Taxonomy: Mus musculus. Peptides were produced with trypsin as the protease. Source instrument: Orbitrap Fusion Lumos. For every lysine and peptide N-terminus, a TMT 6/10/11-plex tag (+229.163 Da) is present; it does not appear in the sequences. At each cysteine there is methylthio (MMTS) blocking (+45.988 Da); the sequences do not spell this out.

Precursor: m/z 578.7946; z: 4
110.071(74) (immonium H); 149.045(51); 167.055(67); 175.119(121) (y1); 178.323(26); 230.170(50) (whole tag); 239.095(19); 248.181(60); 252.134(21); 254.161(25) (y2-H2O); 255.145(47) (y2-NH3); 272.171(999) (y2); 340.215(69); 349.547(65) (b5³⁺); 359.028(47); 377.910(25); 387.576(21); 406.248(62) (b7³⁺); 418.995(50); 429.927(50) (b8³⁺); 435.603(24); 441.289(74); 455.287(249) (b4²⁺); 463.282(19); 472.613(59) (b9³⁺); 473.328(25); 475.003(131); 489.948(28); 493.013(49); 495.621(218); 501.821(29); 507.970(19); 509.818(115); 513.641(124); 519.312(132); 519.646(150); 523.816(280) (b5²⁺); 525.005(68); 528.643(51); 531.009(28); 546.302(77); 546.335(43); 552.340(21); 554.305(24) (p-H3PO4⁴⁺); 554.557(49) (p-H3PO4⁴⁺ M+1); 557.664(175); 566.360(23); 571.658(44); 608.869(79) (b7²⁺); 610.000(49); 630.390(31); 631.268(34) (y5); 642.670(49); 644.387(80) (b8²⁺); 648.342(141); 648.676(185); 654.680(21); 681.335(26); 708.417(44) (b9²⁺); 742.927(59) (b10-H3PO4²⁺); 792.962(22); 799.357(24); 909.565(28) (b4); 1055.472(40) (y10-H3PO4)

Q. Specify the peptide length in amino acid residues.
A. The peptide has 16 residues.

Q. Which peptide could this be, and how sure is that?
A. QKGHHIGAQS(+79.97)VEDDPR
Chance of being right: 0.99
Not ruled out: nothing close

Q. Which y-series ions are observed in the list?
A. y1, y2 and y5.